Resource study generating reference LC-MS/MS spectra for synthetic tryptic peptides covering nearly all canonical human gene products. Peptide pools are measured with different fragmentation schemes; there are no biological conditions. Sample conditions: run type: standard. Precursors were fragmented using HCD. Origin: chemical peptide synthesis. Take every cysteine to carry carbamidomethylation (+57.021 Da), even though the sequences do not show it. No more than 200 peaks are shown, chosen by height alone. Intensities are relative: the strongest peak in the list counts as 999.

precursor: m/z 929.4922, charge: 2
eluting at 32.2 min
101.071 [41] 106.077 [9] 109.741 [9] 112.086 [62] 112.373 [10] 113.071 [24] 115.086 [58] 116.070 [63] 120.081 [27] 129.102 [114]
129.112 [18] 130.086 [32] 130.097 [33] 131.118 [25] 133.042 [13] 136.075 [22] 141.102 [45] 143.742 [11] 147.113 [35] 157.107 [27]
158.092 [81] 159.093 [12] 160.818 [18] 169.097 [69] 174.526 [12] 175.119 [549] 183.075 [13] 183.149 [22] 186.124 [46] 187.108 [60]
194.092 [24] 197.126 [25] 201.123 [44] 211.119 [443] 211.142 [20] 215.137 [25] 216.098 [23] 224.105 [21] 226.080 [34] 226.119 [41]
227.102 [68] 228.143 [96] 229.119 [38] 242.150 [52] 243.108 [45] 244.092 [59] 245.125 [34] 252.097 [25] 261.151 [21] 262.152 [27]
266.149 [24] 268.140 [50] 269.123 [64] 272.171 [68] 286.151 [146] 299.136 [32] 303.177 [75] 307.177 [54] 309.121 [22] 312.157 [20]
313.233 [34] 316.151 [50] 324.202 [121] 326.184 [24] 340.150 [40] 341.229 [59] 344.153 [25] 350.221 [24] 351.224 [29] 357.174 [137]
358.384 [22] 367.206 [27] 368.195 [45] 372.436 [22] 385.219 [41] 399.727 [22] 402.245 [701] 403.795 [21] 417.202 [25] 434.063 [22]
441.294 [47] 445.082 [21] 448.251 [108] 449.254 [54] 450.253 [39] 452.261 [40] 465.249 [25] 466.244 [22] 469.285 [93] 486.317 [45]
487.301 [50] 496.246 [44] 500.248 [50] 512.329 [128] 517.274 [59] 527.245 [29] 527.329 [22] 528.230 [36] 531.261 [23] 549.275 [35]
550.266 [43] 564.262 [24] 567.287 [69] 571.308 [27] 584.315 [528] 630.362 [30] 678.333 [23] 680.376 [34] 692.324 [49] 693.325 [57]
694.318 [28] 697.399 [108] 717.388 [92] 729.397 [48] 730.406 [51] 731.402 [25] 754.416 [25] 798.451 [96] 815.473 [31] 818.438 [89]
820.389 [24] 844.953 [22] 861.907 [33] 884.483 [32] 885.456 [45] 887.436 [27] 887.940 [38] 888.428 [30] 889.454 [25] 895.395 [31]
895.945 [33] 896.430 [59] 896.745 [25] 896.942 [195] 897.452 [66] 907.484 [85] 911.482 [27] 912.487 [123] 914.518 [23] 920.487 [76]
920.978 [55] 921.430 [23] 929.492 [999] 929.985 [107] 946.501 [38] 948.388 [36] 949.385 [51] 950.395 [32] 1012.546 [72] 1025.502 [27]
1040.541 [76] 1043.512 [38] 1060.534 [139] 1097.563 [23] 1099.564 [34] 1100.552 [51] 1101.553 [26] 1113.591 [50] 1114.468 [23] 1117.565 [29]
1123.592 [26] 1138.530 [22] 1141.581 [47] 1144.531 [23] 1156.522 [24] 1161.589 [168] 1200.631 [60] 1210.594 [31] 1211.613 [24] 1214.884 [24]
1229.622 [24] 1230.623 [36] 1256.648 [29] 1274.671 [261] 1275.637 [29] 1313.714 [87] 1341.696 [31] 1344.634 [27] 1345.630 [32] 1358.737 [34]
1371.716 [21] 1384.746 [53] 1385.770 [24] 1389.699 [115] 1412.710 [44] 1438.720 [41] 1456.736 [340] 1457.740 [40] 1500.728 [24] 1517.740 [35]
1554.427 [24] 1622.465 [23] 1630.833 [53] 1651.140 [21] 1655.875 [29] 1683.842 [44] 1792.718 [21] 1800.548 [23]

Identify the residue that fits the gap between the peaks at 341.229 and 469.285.
Taking the difference yields 128.056, in agreement with glutamine (Q), residue mass 128.059.

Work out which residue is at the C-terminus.
Arginine, i.e. R.

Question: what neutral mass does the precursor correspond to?
1856.970 Da, calculated as (m/z − 1.00728) × 2.

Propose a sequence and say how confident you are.
ARLQDLTNQTSLDVQR [99%]

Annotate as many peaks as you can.
175.119 = y1+ | 303.177 = y2+ | 402.245 = y3+ | 517.274 = y4+ | 630.362 = y5+ | 717.388 = y6+ | 818.438 = y7+ | 946.501 = y8+ | 1060.534 = y9+ | 1161.589 = y10+ | 1274.671 = y11+ | 1389.699 = y12+ | 1517.740 = y13+ | 1630.833 = y14+ | 228.143 = b2+ | 341.229 = b3+ | 469.285 = b4+ | 584.315 = b5+ | 697.399 = b6+ | 798.451 = b7+ | 912.487 = b8+ | 1040.541 = b9+ | 1141.581 = b10+ | 571.308 = b10++ | 1341.696 = b12+ | 1456.736 = b13+ | 1683.842 = b15+ | 157.107 = y1-H2O+ | 158.092 = y1-NH3+ | 286.151 = y2-NH3+ | 385.219 = y3-NH3+ | 500.248 = y4-NH3+ | 1043.512 = y9-NH3+ | 1256.648 = y11-H2O+ | 1500.728 = y13-NH3+ | 885.456 = y15-NH3++ | 211.119 = b2-NH3+ | 324.202 = b3-NH3+ | 452.261 = b4-NH3+ | 567.287 = b5-NH3+ | 680.376 = b6-NH3+ | 1123.592 = b10-H2O+ | 1211.613 = b11-NH3+ | 1438.720 = b13-H2O+ | 313.233 = a3+ | 441.294 = a4+ | 1012.546 = a9+ | 1313.714 = a12+ | 1655.875 = a15+ | 920.487 = precursor-H2O++ | 920.978 = precursor-NH3++ | 929.492 = precursor++ | 197.126 = internal LT-H2O | 201.123 = internal SL | 215.137 = internal LT | 216.098 = internal TN | 229.119 = internal DL | 242.150 = internal LQ | 243.108 = internal NQ | 244.092 = internal QD | 316.151 = internal SLD | 344.153 = internal TNQ | 357.174 = internal LQD | 101.071 = Imm-Q | 112.086 = Imm-R-NH3 | 129.112 = Imm-R | 929.985 = precursor++ isotope | 1457.740 = b13+ isotope

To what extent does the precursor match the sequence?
-0.3 ppm, based on a calculated m/z of 929.4925.

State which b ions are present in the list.
b2, b3, b4, b5, b6, b7, b8, b9, b10, b12, b13 and b15.